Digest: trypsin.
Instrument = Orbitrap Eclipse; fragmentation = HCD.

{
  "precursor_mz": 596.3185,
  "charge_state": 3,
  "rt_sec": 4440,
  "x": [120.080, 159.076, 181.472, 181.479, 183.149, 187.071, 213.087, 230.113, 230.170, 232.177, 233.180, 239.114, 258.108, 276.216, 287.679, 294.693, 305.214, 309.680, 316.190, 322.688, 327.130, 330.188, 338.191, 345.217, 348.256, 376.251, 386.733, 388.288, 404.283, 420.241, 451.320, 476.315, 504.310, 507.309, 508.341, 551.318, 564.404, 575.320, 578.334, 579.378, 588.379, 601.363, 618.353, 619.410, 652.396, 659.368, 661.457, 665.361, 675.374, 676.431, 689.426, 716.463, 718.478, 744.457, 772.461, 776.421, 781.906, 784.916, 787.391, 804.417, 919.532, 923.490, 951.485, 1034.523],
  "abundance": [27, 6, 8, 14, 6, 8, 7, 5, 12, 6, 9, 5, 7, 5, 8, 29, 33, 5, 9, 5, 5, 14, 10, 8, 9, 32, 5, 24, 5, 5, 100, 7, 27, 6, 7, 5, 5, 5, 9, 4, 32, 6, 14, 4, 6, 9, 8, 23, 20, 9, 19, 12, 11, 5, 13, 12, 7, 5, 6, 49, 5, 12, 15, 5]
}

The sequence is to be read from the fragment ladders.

With a charge of 3+, the precursor at m/z 596.3185 amounts to 1785.934 Da as a neutral molecule.

y series, reading in from the C-terminus, initial value water plus a proton (19.018):
y1 451.320: +432.302 = K(+304.21)
y2 588.379: +137.059 = H
y3 689.426: +101.047 = T
From the last y ion to the whole peptide (MH+): 1097.51 = an unresolved gap

b fragments, read from the N-terminus, starting with one proton (1.007):
b1 376.251: +375.244 = A with the terminal +304.21
b2 504.310: +128.059 = Q
b3 618.353: +114.043 = N
b4 675.374: +57.021 = G
b5 804.417: +129.043 = E
b6 951.485: +147.068 = F

Across the two ladders, b 951.485 to the complement of y 689.426: 147.04 = M(+15.99)

Answer: the peptide is [+304.2071]-AQNGEFM[+15.9949]THK[+304.2071], with calculated mass 1785.933 Da.

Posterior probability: 0.99
Explained peaks:
  120.080 imm F
  159.076 int GE-28
  187.071 int GE
  239.114 int TH
  294.693 y2^2
  305.214 whole tag
  345.217 y3^2
  348.256 a1
  376.251 b1
  451.320 y1
  476.315 a2
  504.310 b2
  588.379 y2
  618.353 b3
  675.374 b4
  689.426 y3
  772.461 y4-64
  776.421 a5
  787.391 b5-17
  804.417 b5
  919.532 y5-64
  923.490 a6
  951.485 b6
  1034.523 b7-64